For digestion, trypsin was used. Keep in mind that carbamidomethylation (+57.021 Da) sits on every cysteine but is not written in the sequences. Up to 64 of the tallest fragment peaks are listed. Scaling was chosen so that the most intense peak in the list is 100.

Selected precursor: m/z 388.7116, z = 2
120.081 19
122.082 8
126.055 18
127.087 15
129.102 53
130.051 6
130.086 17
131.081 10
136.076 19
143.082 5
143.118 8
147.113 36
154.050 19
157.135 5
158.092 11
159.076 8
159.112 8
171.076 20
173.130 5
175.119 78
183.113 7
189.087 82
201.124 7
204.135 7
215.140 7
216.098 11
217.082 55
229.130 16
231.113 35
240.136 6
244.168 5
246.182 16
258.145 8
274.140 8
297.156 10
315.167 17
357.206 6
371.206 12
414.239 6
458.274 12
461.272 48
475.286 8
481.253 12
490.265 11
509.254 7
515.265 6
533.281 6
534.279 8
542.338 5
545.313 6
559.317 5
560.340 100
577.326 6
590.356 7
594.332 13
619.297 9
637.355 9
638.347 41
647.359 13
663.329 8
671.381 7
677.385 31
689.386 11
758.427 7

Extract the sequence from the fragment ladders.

The precursor ion (m/z 388.7116, charge 2+) has a neutral mass of 775.409 Da.

The y ladder begins at 19.018 (water plus a proton) and is read from the C-terminus:
y1 147.113: +128.095 = K
y2 246.182: +99.069 = V
y4 461.272: +215.090 = a mass that would fit N + T, or Q + S
y5 560.340: +99.068 = V
y6 689.386: +129.046 = E
Taking the last y ion from MH+ leaves 87.03 = S

These singly charged ions give only part of the sequence: SEV[gap 215.090]VK.

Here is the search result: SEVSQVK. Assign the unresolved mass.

215.090 Da is SQ, whose residues add up to 215.091.
Total: 775.408 Da calculated, 775.409 Da from the precursor.

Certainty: 98%
Labelled peaks: 147.113 y1+, 246.182 y2+, 461.272 y4+, 560.340 y5+, 689.386 y6+, 217.082 b2+, 129.102 y1-H2O+, 130.086 y1-NH3+, 189.087 a2+, 297.156 internal VSQ-H2O, 315.167 internal VSQ